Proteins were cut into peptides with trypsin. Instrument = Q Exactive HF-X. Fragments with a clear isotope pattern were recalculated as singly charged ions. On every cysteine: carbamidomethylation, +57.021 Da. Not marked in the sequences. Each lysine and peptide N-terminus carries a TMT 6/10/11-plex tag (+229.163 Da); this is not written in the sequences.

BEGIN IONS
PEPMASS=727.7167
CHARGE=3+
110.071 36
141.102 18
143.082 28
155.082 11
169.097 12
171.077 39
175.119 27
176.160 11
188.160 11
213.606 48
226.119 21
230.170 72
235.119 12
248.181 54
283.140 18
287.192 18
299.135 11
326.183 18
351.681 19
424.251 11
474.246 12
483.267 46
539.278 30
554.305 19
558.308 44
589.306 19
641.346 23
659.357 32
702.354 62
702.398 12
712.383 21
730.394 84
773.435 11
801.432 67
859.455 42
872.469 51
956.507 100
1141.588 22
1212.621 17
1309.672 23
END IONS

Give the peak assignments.
y1 175.12 | y5 483.27 | y6 554.31 | y9 859.46 | y10 956.51 | y13 1141.59 | y14 1212.62 | y15 1309.67 | b1 287.19 | b4 558.31 | b5 659.36 | b6 730.39 | b7 801.43 | b8 872.47 | b5-H2O 641.35 | b6-H2O 712.38 | a6 702.40 | a7 773.44 | internal-AP-CO 141.10 | internal-AA 143.08 | internal-PG 155.08 | internal-AP 169.10 | internal-PAG 226.12 | internal-PAGG 283.14 | internal-PPAHA 474.25 | imm(H) 110.07 | cleaved tag 230.17

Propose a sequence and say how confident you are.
{"GGVDTAAAPAGGAPPAHAPGPGR": "very strong, 99%"}

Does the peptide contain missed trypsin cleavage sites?
Missed cleavages: none.

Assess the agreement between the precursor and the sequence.
A theoretical m/z of 727.7169 puts the error at -0.3 ppm.